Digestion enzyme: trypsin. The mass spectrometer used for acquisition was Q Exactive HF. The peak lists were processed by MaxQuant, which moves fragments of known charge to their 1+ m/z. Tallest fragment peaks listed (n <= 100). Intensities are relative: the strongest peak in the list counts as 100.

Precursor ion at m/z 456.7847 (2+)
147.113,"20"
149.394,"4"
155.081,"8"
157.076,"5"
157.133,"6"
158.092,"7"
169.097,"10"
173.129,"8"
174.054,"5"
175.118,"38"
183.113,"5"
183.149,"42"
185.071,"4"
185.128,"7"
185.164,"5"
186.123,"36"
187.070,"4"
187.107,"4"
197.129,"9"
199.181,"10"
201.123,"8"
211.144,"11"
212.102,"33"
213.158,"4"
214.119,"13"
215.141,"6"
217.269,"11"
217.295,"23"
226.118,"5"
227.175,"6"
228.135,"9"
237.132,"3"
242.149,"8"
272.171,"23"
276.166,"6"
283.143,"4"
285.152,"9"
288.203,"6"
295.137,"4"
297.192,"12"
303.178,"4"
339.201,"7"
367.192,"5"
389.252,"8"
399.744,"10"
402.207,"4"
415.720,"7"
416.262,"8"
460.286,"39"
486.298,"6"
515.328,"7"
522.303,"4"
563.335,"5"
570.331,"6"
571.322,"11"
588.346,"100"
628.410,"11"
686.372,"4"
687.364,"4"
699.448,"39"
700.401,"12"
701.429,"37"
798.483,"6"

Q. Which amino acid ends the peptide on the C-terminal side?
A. That is arginine (R).

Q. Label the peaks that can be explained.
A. 175.118 -> y1; 303.178 -> y2; 416.262 -> y3; 515.328 -> y4; 628.410 -> y5; 699.448 -> y6; 214.119 -> b2; 285.152 -> b3; 158.092 -> y1-17; 186.123 -> a2

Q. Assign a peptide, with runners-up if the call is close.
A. {"NVALVLQR": "99%"}

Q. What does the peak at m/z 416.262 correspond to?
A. The peak at m/z 416.262 is assigned to y3, which represents the last 3 residues (LQR), charge 1+.